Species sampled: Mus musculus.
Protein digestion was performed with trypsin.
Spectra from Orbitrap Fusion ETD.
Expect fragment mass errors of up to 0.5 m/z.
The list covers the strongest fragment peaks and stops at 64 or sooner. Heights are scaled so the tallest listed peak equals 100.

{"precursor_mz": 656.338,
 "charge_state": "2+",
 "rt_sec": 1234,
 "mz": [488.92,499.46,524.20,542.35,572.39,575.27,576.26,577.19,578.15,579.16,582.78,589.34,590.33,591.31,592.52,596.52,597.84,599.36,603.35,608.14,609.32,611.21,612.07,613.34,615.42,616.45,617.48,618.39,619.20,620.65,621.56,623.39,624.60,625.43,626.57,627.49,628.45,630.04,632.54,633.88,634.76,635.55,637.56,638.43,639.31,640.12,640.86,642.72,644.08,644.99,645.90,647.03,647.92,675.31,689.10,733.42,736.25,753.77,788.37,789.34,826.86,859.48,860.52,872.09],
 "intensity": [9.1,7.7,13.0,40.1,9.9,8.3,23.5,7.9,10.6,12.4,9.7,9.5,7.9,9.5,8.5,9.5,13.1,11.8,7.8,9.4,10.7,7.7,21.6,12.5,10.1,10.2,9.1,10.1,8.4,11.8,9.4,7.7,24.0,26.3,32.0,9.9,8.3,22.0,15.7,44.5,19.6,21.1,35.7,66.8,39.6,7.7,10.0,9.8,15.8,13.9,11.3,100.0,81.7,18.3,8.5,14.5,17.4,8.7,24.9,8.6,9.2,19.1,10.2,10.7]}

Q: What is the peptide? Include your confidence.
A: LDSHALVSEGQR
How sure: confident

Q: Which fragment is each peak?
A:
524.20: b5
542.35: y10++
576.26: y5
577.19: y5 iso1
647.03: precursor-H2O++
675.31: y6
788.37: y7
789.34: y7 iso1
859.48: y8
860.52: y8 iso1

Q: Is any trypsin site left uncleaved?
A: Zero.

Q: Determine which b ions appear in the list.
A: b5.

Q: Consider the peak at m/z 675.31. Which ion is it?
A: For m/z 675.31, the assignment is y6: the last 6 residues (VSEGQR), charge 1+.